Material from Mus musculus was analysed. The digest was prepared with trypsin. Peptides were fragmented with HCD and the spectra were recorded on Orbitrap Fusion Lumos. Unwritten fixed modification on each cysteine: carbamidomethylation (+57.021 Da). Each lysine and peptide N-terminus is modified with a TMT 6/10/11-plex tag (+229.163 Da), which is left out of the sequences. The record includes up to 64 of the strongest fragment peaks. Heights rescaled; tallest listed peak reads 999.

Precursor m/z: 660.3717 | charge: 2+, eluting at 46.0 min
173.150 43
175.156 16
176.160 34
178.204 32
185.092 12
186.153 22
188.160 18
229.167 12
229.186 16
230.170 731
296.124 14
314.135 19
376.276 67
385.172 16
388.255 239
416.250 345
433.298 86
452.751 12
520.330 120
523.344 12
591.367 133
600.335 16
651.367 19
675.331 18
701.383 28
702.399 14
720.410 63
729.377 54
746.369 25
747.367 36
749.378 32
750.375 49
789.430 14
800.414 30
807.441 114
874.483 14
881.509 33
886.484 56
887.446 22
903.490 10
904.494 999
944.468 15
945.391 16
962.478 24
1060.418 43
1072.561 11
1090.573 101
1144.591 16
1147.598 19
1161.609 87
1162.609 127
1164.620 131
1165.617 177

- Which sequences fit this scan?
  WPSEASGK [99%]

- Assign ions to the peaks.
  {"185.092": "int(PS)", "230.170": "intact tag", "296.124": "int(PSE-H2O)", "314.135": "int(PSE)", "376.276": "y1", "385.172": "int(PSEA)", "388.255": "a1", "416.250": "b1", "433.298": "y2", "452.751": "y7++", "520.330": "y3", "591.367": "y4", "600.335": "b3", "651.367": "prec-H2O++", "701.383": "a4", "702.399": "y5-H2O", "720.410": "y5", "729.377": "b4", "789.430": "y6-H2O", "800.414": "b5", "807.441": "y6", "886.484": "y7-H2O", "887.446": "b6", "904.494": "y7", "944.468": "b7"}

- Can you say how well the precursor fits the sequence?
  The theoretical value, m/z 660.3716, yields a relative error of +0.1 ppm.

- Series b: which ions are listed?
  b1, b3, b4, b5, b6 and b7.

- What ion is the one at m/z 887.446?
  It is b6 at m/z 887.446: the first 6 residues (WPSEAS), charge 1+.